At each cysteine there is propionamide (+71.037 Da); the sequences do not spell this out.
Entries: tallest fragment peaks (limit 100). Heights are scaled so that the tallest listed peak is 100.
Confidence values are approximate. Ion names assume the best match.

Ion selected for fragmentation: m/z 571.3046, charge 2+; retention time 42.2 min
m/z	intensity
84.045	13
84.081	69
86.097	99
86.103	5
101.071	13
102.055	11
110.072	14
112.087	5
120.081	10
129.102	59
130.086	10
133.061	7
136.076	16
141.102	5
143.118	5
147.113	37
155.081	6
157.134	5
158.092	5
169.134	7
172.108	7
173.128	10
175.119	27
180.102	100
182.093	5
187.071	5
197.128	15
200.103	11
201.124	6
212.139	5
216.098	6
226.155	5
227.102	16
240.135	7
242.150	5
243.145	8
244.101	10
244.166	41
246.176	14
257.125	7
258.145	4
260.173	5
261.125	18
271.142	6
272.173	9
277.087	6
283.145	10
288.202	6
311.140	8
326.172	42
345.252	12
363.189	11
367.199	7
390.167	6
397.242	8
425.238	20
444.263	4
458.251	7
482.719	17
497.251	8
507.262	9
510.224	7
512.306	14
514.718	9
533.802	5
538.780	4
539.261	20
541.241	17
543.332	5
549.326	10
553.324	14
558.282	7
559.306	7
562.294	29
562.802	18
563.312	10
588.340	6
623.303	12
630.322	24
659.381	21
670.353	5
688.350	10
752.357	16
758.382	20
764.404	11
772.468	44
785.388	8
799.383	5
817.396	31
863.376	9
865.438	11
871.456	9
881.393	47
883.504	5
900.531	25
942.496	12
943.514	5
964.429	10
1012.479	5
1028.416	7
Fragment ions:
175.119  y1 +R
272.173  y2 +P
444.263  y4 +AT
630.322  y6 +GE
758.382  y7 +Q
871.456  y8 +L
942.496  y9 +A
200.103  b2 +QA
271.142  b3 +A
158.092  y1-NH3
182.093  b2-H2O
367.199  b4-NH3
752.357  b8-NH3
101.071  a1
172.108  a2
243.145  a3
562.294  parent-H2O^2
84.045  imm E-H2O
86.097  imm L/I
102.055  imm E
112.087  imm R-NH3
Candidates, best first: {"QAALQGEATPR": "99%"}
PTMs: none | Elemental formula: C47H80N16O17 | Monoisotopic mass: 1140.5887 Da | Error: +5.2 ppm | Backbone bonds with an ion: 7 of 10 | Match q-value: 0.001 | Protein match: Peroxynitrite isomerase THAP4 (THAP4, Q8WY91) | Location: 146-156 | Species: Homo sapiens | Neutral mass: 1140.595 Da | Stretches of unproven order: Q1-A2, G6-E7, A8-T9

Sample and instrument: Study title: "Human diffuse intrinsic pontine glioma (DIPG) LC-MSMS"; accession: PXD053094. This one is from Homo sapiens. The study examines how H3.3K27M oncohistones drive CREB5/ID1 expression to sustain stem-like states in diffuse intrinsic pontine glioma cells, and how CREB5 cooperates with BRG1. Flag-tag immunoprecipitation coupled with mass spectrometry was used to identify interaction partners of a Flag-tagged bait, compared with an empty-vector control. The sample: material: anti-Flag immunoprecipitate from whole-cell lysate; extract: Flag affinity pull-down, SDS-PAGE gel bands. Protease for the digest: trypsin. Instrument: Q Exactive HF, HCD.